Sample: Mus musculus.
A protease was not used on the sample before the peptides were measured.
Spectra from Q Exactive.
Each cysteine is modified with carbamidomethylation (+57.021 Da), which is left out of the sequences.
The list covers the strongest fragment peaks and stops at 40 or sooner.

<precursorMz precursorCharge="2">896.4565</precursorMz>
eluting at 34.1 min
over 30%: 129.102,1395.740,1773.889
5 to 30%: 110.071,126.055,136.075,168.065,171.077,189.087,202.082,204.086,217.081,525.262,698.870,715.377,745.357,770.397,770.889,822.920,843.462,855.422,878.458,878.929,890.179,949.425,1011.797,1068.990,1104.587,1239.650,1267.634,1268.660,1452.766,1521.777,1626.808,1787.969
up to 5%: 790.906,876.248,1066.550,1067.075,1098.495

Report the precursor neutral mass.
The value is 1790.898 Da, the product of (m/z − 1.00728) and 2.

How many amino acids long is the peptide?
The peptide has 17 residues.

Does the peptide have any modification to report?
No, none to report.

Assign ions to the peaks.
525.262 y5, 745.357 y7 +GY, 949.425 y9 +GF, 715.377 b7, 843.462 b8 +K, 1104.587 b11 +GFG, 1267.634 b12 +Y, 1395.740 b13 +K, 1452.766 b14 +G, 770.397 b15++ +S, 1626.808 b16 +S, 1521.777 b15-H2O, 1239.650 a12, 171.077 int. ST-H2O, 189.087 int. ST, 136.075 Imm-Y

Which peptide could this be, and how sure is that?
RALSTGEKGFGYKGSSF
Chance of being right: 0.99
Alternative assignments: none

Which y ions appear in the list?
y5, y7 and y9.

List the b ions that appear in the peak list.
b7, b8, b11, b12, b13, b14, b15 and b16.

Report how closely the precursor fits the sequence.
The theoretical m/z is 896.4549, which gives an error of +1.8 ppm.

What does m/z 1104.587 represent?
m/z 1104.587 is labelled b11, which refers to the first 11 residues (RALSTGEKGFG), charge 1+.